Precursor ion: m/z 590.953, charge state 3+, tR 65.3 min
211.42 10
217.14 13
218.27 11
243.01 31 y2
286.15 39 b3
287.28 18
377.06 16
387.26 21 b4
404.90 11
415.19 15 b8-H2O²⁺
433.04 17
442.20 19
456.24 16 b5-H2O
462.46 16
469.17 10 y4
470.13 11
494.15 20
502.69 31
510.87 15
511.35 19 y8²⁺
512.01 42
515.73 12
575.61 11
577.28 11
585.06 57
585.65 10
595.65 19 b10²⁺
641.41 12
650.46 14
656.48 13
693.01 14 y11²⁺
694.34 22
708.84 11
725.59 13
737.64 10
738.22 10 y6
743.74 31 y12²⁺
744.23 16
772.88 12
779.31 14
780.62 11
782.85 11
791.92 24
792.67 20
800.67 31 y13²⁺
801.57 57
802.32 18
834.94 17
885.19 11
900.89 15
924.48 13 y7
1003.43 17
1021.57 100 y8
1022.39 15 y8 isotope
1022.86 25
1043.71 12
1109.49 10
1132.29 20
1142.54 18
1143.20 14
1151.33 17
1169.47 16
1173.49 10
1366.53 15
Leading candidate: GIDTSEFPWRLPESH
Probability: 99%
Mods: none | Formula: C80H115N21O25 | Cleavages seen: 9 of 14 | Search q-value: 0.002 | Residues the ladder does not order: G1-I2, S5-F7, P12-E13, S14-H15

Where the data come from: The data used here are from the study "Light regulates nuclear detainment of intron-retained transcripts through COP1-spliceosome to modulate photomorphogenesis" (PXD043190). Sample: Arabidopsis thaliana. Recorded for this sample: genotype: DCS6 overexpression (YFP tag); treatment: immunoprecipitation bait DCS6 (YFP tag). The digesting enzyme was trypsin. Note that the data were acquired on Orbitrap Fusion with HCD fragmentation. Low-resolution MS/MS; allow 0.5 m/z on fragment masses.